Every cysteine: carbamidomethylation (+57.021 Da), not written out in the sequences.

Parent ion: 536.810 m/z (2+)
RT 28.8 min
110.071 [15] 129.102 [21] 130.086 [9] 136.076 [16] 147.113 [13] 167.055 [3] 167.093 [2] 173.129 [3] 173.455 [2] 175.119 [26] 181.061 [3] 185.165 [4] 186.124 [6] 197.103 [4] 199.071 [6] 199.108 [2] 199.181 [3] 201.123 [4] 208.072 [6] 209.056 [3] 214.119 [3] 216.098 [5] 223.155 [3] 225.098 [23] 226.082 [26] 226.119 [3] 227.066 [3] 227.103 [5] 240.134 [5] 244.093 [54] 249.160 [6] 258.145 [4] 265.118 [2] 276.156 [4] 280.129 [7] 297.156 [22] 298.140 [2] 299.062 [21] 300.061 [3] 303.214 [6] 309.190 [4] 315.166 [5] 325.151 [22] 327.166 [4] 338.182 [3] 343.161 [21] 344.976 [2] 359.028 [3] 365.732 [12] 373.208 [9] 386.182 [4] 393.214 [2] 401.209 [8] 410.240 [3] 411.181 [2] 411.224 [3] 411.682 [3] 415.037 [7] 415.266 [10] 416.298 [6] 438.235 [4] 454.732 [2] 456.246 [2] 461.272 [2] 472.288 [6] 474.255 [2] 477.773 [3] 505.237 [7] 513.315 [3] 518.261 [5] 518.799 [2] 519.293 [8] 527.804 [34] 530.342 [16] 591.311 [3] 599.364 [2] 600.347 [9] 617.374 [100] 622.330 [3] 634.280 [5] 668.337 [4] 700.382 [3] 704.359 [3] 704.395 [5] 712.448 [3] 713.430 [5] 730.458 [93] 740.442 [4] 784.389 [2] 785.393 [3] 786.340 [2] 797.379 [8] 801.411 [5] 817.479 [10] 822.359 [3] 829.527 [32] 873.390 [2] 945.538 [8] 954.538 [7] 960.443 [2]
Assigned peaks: internal-LS-CO = 173.129 | y1 = 175.119 | internal-NV-CO = 186.124 | internal-LS = 201.123 | internal-NV = 214.119 | a2 = 216.098 | b2-H2O = 226.082 | b2-NH3 = 227.066 | b2 = 244.093 | y2 = 303.214 | y5²⁺ = 309.190 | a3 = 315.166 | b3-H2O = 325.151 | b3 = 343.161 | y6²⁺ = 365.732 | y7²⁺ = 415.266 | y3 = 416.298 | b4-H2O = 438.235 | b4 = 456.246 | y8²⁺ = 472.288 | y4-NH3 = 513.315 | p-H2O²⁺ = 527.804 | y4 = 530.342 | y5-H2O = 599.364 | y5-NH3 = 600.347 | y5 = 617.374 | y6-H2O = 712.448 | y6-NH3 = 713.430 | y6 = 730.458 | y7 = 829.527
Top hit: ENVLSNLKR (prob. 0.99)
Molecular formula: C45H81N15O15
Intensity explained: 57%
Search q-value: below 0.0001
Observed mass: 1071.605 Da
Stretches of unproven order: none

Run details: Organisms in this study: Sulfurospirillum multivorans and Sulfurospirillum cavolei NBRC 109482. Conditions of this sample: material: cells; extract: crude extract, short SDS gel cleanup. Protease for the digest: trypsin. MS2 spectra: HCD, acquired on Orbitrap Fusion.